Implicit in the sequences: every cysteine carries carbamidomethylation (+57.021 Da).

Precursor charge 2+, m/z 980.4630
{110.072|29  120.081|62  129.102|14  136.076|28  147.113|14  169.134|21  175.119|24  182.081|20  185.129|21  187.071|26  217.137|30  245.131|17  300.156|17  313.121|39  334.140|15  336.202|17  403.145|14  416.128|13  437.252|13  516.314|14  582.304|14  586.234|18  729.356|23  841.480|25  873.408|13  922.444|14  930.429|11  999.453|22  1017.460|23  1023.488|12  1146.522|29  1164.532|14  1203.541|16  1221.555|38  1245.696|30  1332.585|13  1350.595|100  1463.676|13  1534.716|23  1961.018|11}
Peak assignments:
mz,ion
182.08,y1 +Y
313.12,y2 +M
336.20,b3 +VVH
437.25,b4 +T
729.36,b6 +YE
873.41,b8 +GS
930.43,b9 +G
1017.46,b10 +S
1164.53,b11 +F
1221.56,b12 +G
1350.60,b13 +E
1463.68,b14 +L
1534.72,b15 +A
582.30,b5-H2O
999.45,b10-H2O
1146.52,b11-H2O
1203.54,b12-H2O
1332.59,b13-H2O
185.13,internal LA
187.07,internal EG
217.14,internal LM-CO
245.13,internal LM
300.16,internal GEL
334.14,internal FGE
110.07,Imm-H
120.08,Imm-F
136.08,Imm-Y
Candidate sequences: {"VVHTYEGSGSFGELALMY": "99%"}
Theoretical neutral mass: 1958.9084 Da
Error: +1.5 ppm
Share of listed intensity explained: 76%
Bonds covered: 13 of 17
Measured neutral mass: 1958.911 Da
Specificity: one end was not made by the enzyme

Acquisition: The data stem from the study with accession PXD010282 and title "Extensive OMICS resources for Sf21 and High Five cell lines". Species listed for the study: Spodoptera frugiperda and Trichoplusia ni. The peptides come from proteins digested with trypsin. Multiply charged fragments may be listed at their singly charged m/z, since the data were charge-deconvoluted.